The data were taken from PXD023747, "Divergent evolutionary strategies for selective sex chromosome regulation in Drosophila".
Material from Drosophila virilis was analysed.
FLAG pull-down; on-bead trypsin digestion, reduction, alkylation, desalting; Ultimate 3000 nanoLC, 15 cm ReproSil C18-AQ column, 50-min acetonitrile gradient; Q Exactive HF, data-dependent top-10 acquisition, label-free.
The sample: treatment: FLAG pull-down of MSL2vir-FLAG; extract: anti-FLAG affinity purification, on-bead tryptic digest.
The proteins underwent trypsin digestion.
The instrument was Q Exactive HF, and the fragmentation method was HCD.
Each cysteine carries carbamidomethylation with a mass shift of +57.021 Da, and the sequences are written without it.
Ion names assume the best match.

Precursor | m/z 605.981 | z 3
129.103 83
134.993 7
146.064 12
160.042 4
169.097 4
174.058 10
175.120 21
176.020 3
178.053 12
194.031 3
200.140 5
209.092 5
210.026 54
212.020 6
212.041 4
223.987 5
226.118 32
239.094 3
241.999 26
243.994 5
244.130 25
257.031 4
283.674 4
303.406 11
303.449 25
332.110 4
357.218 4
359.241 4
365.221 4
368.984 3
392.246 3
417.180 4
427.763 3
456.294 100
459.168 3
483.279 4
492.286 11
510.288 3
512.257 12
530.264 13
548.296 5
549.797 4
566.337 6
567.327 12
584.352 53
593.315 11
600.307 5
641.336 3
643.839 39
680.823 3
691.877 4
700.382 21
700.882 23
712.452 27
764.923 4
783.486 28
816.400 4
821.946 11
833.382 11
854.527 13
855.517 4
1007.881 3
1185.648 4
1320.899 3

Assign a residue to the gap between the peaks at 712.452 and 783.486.
gap=71.034; residue=alanine (A); residue mass=71.037

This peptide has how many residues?
The peptide has 16 residues.

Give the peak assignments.
175.12 y1 +R; 359.24 y3 +AL; 456.29 y4 +P; 584.35 y5 +Q; 712.45 y6 +K; 783.49 y7 +A; 392.25 y7^2+; 854.53 y8 +A; 427.76 y8^2+; 492.29 y9^2+ +E; 549.80 y10^2+ +D; 593.32 y11^2+ +S; 643.84 y12^2+ +T; 700.38 y13^2+ +L; 821.95 y15^2+ +DK; 548.30 y15^3+; 174.06 b1 +[+42.0106]-M; 417.18 b3 +DK; 209.09 b3^2+; 530.26 b4 +L; 833.38 b7 +TSD; 680.82 b12^2+; 567.33 y5-17; 483.28 y9-18^2+; 691.88 y13-17^2+; 512.26 b4-18; 146.06 a1; 600.31 p-17^3+; 169.10 internal-PA; 200.14 internal-AK; 226.12 internal-QP; 244.13 internal-DK; 332.11 internal-SDE; 700.88 y13^2+ 13C

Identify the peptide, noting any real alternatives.
1. [+42.0106]-MDKLTSDEAAKQPALR | 0.99